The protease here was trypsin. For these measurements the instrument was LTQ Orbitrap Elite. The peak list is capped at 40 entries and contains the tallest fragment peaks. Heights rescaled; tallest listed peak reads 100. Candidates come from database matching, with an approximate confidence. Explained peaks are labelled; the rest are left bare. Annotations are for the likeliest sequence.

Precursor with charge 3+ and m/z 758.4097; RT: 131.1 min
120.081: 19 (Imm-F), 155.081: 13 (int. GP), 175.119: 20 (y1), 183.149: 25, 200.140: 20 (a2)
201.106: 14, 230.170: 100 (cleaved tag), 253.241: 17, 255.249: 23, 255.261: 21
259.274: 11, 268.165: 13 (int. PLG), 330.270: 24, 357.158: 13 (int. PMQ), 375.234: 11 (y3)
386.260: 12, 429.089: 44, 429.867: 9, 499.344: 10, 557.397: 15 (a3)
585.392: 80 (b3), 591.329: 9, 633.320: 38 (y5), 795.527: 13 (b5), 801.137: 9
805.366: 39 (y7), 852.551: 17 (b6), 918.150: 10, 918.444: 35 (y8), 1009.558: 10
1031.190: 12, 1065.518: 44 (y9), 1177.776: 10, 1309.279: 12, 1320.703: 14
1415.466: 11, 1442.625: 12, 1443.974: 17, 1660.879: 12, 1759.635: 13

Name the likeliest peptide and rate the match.
NLK[TMT6plex]PLGPMQFLGDEETVR
How sure: high
Other possibilities: none in contention